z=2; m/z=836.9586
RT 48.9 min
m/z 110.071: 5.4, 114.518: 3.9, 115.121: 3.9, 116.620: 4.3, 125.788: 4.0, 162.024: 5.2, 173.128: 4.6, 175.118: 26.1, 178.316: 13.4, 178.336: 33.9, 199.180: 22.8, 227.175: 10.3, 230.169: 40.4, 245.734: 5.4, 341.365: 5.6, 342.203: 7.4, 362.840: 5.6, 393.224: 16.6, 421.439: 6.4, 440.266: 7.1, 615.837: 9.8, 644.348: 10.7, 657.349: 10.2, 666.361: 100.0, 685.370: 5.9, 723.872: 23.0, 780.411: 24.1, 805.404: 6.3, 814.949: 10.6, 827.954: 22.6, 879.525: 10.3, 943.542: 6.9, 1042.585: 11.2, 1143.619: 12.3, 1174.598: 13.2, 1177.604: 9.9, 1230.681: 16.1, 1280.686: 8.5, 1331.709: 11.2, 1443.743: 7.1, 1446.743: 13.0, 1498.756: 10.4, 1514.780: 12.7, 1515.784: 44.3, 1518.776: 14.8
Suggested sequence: LLDTSTYK[TMT6plex]EAFR (0.99)
Calculated monoisotopic mass: 1671.9035 Da
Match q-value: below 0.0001
Protein: Phosphomevalonate kinase (PMVK, Q15126)
Location: 62-73
Neutral mass: 1671.903 Da
Matched peaks: 175.118 (y1) | 199.180 (a2) | 227.175 (b2) | 230.169 (cleaved tag) | 342.203 (b3) | 393.224 (y3) | 615.837 (y8++) | 657.349 (y9-H2O++) | 666.361 (y9++) | 723.872 (y10++) | 780.411 (y11++) | 827.954 (precursor-H2O++) | 879.525 (y5) | 1042.585 (y6) | 1143.619 (y7) | 1230.681 (y8) | 1280.686 (b9) | 1331.709 (y9) | 1446.743 (y10)

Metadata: Sample from Homo sapiens. Recorded for this sample: material: cultured cells. The protease here was trypsin. Instrument: Orbitrap Fusion Lumos; fragmentation: HCD.